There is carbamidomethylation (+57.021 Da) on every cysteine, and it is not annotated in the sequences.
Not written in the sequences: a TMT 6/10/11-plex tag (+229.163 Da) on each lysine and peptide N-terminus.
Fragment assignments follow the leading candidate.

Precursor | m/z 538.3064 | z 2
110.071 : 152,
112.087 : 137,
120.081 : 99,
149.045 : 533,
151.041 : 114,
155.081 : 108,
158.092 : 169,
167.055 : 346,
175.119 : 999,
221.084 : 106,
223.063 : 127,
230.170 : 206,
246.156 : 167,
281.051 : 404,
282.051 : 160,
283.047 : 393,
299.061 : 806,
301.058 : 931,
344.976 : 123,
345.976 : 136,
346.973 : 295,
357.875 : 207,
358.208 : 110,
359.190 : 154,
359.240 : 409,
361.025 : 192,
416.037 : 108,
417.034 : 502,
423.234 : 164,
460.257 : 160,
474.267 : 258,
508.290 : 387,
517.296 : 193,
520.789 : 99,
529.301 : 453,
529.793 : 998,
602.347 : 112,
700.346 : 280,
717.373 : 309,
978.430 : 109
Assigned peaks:
- 112.087: imm(R-NH3)
- 158.092: y1-NH3
- 175.119: y1
- 230.170: whole tag
- 246.156: y2
- 359.190: b4++
- 359.240: y3
- 474.267: y4
- 529.301: precursor-H2O++
- 529.793: precursor-NH3++
- 602.347: b3
- 700.346: b4-NH3
- 717.373: b4
Interpretation: TRDDLAR
Match probability: 0.90
Competing matches: -
PTMs: only the fixed ones | Calculated mass: 1074.5985 Da | Cleavages seen: 4 of 6 | From protein: Glutathione S-transferase A3 (Gsta3, P30115) | Protein's organism: Mus musculus | Stretches of unproven order: T1-D3

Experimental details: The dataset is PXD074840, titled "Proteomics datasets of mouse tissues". The sample was prepared from Mus musculus. Tissue lysis in RIPA, acetone precipitation, trypsin digestion, TMT11plex labelling, ZIC-HILIC glycopeptide enrichment; Vanquish Neo nanoLC, Orbitrap Exploris 240, DDA stepped HCD. Experimental condition: strain: C57BL/6N; sex: male and female mixed in TMT set. Proteins were subjected to digestion with trypsin. Acquired on Orbitrap Exploris 240 with HCD.